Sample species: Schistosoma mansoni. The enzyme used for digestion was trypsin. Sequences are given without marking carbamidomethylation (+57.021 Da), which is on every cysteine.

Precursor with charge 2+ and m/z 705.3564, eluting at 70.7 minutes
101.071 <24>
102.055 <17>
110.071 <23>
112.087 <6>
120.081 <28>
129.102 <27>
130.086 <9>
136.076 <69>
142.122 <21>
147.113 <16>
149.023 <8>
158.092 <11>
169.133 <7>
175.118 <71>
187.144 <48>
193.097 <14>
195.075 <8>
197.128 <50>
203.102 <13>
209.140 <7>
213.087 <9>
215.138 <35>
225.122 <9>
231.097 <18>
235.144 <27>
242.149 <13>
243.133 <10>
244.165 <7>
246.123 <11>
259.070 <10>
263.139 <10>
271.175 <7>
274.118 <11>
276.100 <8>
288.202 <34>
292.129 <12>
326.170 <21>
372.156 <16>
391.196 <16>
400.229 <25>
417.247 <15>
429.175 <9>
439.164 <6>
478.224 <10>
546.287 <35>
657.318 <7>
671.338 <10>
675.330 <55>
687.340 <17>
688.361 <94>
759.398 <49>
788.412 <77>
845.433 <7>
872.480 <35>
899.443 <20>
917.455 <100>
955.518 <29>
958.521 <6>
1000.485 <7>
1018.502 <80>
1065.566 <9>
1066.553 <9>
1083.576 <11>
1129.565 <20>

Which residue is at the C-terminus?
Arginine [R].

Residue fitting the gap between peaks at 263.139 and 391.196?
Difference 128.057, in line with glutamine (Q) (residue mass 128.059).

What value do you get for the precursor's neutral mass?
1408.698 Da, found by subtracting 1.00728 from the m/z and multiplying the difference by 2.

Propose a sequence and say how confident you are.
1) VYQM[Oxidation]LAPLSTDR [0.99]

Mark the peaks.
101.071 → Imm-Q
112.087 → Imm-R-NH3
136.076 → Imm-Y
158.092 → y1-NH3
175.118 → y1
235.144 → a2
263.139 → b2
391.196 → b3
439.164 → YQM[Oxidation] internal
478.224 → y4
671.338 → y6-NH3
688.361 → y6
759.398 → y7
872.480 → y8
955.518 → y9-CH4SO
1083.576 → y10-CH4SO
1129.565 → y10-H2O